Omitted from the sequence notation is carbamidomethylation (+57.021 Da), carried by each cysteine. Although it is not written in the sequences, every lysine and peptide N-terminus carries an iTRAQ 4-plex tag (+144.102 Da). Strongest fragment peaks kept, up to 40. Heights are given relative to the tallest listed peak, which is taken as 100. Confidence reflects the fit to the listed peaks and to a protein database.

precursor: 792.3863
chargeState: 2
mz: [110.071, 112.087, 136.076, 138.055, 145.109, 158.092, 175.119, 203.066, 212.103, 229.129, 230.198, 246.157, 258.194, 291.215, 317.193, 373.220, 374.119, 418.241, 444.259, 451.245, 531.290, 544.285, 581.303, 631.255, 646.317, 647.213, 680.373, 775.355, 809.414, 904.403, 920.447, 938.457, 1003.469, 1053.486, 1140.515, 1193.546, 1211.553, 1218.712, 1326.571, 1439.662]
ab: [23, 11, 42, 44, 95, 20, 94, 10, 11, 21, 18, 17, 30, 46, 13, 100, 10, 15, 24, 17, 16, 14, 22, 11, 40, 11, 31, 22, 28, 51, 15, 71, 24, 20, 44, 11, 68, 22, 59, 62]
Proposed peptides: {"LDASDEEVYTAAR": "99%"}
PTMs: only the fixed ones
Elemental formula: C64[13C]3H106N17[15N]O26
Theoretical neutral mass: 1582.7597 Da
Error: -1.0 ppm
Bond coverage: 12 of 12
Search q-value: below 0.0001
Source protein: Mitochondrial potassium channel ATP-binding subunit (Abcb8, Q9CXJ4)
Organism: Mus musculus
Neutral mass: 1582.758 Da
Interpreted peaks: 373.220 b2 | 145.109 tag ion | 175.119 y1 | 938.457 y8 | 1211.553 y11 | 1326.571 y12 | 904.403 b7 | 1140.515 y10 | 136.076 immonium Y | 646.317 b5 | 680.373 y6 | 258.194 b1 | 809.414 y7 | 444.259 b3 | 1003.469 b8 | 581.303 y5 | 775.355 b6 | 229.129 y2-NH3 | 158.092 y1-NH3 | 1053.486 y9 | 230.198 a1 | 246.157 y2 | 531.290 b4 | 920.447 y8-H2O | 418.241 y4 | 317.193 y3 | 112.087 immonium R-NH3 | 1193.546 y11-H2O | 374.119 internal DEE | 203.066 internal SD

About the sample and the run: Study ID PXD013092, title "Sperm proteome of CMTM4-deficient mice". Origin (species): Mus musculus. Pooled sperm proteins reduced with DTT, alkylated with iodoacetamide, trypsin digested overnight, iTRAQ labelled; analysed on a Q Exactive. Experimental condition: material: sperm; itraq mix: Cmtm4 knockout and wild type. Digestion was done with trypsin. These spectra were measured on Q Exactive.